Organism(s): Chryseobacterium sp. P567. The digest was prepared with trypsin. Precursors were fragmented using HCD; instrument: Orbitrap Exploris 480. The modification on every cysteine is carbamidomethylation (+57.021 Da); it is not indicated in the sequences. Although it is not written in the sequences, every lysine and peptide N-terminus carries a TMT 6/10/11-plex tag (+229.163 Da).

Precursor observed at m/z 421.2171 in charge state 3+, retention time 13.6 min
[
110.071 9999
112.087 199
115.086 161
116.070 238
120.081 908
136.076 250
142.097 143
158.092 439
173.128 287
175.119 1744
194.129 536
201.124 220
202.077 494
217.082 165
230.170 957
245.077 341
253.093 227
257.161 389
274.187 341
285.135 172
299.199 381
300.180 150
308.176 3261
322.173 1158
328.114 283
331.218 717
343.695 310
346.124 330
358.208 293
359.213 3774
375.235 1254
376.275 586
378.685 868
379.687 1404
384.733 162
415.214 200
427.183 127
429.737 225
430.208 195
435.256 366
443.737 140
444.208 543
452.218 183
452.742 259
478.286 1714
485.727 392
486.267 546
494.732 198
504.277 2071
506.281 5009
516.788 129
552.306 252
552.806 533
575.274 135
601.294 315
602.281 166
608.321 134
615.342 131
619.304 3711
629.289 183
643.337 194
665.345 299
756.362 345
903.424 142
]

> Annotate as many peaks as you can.
y1	175.119
y2	274.187
y3	375.235
y4	504.277
y5	619.304
y6	756.362
y6 2+	378.685
y7	903.424
y7 2+	452.218
b1	359.213
b2	506.281
b3	643.337
b3 2+	322.173
b4 2+	379.687
b5 2+	444.208
b6 2+	494.732
y1-NH3	158.092
y2-NH3	257.161
y3-NH3	358.208
y4-H2O	486.267
y5-H2O	601.294
y5-NH3	602.281
b6-H2O 2+	485.727
a1	331.218
a2	478.286
a3	615.342
parent-H2O 3+	415.214
internal-TV-CO	173.128
internal-TV	201.124
internal-DE-CO	217.082
internal-DE	245.077
internal-HD	253.093
internal-FH	285.135
internal-DET-H2O	328.114
internal-DET	346.124
imm. H	110.071
imm. R-NH3	112.087
imm. F	120.081
cleaved tag	230.170

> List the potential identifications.
1) EFHDETVR	very high

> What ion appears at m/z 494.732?
You are looking at b6 2+ at m/z 494.732, which corresponds to the first 6 residues (EFHDET), charge 2+.

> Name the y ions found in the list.
y1, y2, y3, y4, y5, y6 and y7.

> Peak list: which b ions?
b1, b2, b3, b4, b5 and b6.